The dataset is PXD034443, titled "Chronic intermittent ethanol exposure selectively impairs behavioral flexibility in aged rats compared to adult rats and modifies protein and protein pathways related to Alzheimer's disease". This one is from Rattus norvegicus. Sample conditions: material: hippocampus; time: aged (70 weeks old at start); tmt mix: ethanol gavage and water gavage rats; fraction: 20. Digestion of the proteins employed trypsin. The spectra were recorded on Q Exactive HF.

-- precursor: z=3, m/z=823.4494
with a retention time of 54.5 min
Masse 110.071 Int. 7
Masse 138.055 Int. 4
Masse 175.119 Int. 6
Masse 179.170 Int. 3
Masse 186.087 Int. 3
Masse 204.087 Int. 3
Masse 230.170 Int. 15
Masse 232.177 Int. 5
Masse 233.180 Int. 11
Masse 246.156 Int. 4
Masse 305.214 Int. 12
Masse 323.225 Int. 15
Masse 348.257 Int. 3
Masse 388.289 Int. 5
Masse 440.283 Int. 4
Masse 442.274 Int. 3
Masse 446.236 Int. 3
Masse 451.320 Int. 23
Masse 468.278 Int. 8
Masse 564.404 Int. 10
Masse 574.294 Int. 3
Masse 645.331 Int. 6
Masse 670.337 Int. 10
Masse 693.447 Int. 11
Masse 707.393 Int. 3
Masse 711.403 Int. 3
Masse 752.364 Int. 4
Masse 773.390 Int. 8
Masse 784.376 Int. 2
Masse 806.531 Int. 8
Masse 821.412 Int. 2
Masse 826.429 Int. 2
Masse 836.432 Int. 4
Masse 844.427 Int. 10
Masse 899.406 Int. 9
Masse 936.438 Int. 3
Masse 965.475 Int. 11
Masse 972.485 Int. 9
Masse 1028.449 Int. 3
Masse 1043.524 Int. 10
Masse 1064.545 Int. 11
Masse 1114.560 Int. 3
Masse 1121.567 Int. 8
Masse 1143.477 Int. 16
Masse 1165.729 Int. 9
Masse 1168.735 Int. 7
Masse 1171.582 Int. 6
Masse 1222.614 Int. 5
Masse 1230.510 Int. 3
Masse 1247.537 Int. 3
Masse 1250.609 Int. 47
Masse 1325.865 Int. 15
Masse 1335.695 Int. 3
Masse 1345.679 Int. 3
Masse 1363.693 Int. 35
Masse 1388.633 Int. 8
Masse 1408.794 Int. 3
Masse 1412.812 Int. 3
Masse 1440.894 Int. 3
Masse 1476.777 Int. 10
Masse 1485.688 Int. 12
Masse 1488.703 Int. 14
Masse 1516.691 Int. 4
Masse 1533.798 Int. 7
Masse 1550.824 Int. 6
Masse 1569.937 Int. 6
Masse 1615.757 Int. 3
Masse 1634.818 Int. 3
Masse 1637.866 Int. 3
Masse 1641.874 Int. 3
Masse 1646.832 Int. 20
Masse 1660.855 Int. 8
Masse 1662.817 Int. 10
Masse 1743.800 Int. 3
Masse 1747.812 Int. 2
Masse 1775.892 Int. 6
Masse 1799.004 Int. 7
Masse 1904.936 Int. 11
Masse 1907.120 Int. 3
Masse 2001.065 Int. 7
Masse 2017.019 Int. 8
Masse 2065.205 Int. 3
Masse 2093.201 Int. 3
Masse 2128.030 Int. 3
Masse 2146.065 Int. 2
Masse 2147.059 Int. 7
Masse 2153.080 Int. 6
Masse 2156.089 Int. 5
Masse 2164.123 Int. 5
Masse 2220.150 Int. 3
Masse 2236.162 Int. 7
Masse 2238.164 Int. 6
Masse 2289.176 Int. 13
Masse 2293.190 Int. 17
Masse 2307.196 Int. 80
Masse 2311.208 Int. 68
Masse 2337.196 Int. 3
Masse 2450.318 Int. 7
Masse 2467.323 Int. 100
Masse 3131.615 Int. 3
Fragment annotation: tag ion = 305.21; a1 = 440.28; y1 = 451.32; b1 = 468.28; y2 = 564.40; b3 = 670.34; y3 = 693.45; b4 = 784.38; y4 = 806.53; b5 = 899.41; b6 = 1028.45; b7 = 1143.48; b8 = 1230.51; y6 = 1325.87; y7 = 1440.89; y8 = 1569.94; a9 = 1634.82; b9 = 1662.82; b10 = 1775.89; y10 = 1799.00; b11 = 1904.94; y12 = 2001.07
Leading candidate: [TMTpro]-YSDNDEDSK[TMTpro]IELK[TMTpro] (0.99)
Calculated monoisotopic mass: 2467.3264 Da; Precursor error: -0.0 ppm; Intensity explained: 20%; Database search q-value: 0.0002; Neutral mass: 2467.326 Da; Order not shown by the fragments: S2-D3